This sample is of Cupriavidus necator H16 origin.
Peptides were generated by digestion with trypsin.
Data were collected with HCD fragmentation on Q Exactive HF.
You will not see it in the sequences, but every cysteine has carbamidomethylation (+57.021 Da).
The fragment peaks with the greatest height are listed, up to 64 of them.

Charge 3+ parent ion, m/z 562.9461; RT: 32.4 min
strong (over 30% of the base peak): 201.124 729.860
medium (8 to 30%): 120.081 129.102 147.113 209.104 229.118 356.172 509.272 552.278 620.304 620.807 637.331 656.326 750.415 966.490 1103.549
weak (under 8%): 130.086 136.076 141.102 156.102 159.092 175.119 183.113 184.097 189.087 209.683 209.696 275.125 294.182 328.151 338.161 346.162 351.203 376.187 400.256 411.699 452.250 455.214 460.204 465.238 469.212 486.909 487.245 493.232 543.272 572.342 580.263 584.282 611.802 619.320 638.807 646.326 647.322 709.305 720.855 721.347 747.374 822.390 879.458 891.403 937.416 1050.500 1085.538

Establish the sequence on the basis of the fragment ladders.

The neutral mass is 1685.816 Da for the 3+ precursor at m/z 562.9461.

y series, C-terminal residue first, counted from water plus a proton (19.018):
y1 147.113: +128.095 = K
y2 294.182: +147.069 = F
y3 351.203: +57.021 = G
y4 452.250: +101.047 = T
y5 509.272: +57.022 = G
y6 637.331: +128.059 = Q
y7 750.415: +113.084 = L/I
y8 879.458: +129.043 = E
y9 966.490: +87.032 = S
y10 1103.549: +137.059 = H
Remainder from the last y ion to MH+: 583.27 = a gap (residues unknown)

b ions in order from the N-terminus, measured from a proton (1.007):
b2 229.118: +228.111 = tentatively D + L/I, or E + V, or M + P, order unknown
b3 376.187: +147.069 = F
b5 584.282: +208.095 = tentatively A + H, order unknown
b6 721.347: +137.065 = H
b8 937.416: +216.069 = tentatively D + T, or E + S, order unknown
b9 1050.500: +113.084 = L/I

Together the steps give <gap 228.111>F<gap 208.095>HSELQGTGFK, with each open stretch written as its mass. I and L are not distinguished.

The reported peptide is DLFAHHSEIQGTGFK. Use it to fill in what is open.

Gap 228.111 -> DL (228.111)
Gap 208.095 -> AH (208.096)
The peptide's calculated mass is 1685.816 Da.

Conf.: 99%
Peak assignments: 147.113 = y1+, 294.182 = y2+, 351.203 = y3+, 452.250 = y4+, 509.272 = y5+, 637.331 = y6+, 750.415 = y7+, 879.458 = y8+, 966.490 = y9+, 1103.549 = y10+, 552.278 = y10++, 620.807 = y11++, 656.326 = y12++, 729.860 = y13++, 486.909 = y13+++, 229.118 = b2+, 376.187 = b3+, 584.282 = b5+, 721.347 = b6+, 937.416 = b8+, 469.212 = b8++, 1050.500 = b9+, 129.102 = y1-H2O+, 130.086 = y1-NH3+, 619.320 = y6-H2O+, 620.304 = y6-NH3+, 1085.538 = y10-H2O+, 543.272 = y10-H2O++, 611.802 = y11-H2O++, 647.322 = y12-H2O++, 720.855 = y13-H2O++, 460.204 = b8-H2O++, 201.124 = a2+, 209.104 = int. AH, 275.125 = int. HH, 346.162 = int. AHH, 356.172 = int. FAH, 493.232 = int. FAHH, 120.081 = imm F, 487.245 = y13+++ isotope